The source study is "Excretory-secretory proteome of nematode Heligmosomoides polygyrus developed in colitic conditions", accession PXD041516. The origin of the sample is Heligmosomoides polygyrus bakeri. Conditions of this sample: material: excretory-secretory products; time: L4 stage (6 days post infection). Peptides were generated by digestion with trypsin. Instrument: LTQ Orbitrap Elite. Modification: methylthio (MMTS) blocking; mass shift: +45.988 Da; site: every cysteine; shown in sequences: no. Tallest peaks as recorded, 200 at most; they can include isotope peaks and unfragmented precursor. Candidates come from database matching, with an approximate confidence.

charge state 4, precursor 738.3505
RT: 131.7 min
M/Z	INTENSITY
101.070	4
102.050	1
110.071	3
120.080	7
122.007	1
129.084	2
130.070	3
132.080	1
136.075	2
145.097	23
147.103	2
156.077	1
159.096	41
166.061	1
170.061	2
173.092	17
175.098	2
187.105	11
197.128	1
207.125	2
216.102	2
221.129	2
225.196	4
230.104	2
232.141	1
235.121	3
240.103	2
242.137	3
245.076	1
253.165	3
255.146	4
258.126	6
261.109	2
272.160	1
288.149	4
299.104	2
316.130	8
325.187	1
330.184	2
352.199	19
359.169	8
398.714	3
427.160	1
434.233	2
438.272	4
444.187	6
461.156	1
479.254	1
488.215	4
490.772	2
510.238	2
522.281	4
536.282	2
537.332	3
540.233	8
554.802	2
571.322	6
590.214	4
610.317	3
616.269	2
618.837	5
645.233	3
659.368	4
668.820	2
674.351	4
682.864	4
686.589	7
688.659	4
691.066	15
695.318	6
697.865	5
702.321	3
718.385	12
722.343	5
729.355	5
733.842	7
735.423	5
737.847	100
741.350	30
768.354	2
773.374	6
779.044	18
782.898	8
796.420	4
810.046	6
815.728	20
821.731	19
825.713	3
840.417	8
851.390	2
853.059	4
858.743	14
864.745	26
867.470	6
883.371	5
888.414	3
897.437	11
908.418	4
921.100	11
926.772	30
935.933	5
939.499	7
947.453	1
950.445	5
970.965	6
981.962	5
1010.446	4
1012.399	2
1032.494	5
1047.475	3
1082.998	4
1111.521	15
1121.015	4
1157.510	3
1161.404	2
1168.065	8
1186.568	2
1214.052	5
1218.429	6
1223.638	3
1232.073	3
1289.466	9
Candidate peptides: no confident match
Neutral mass: 2949.373 Da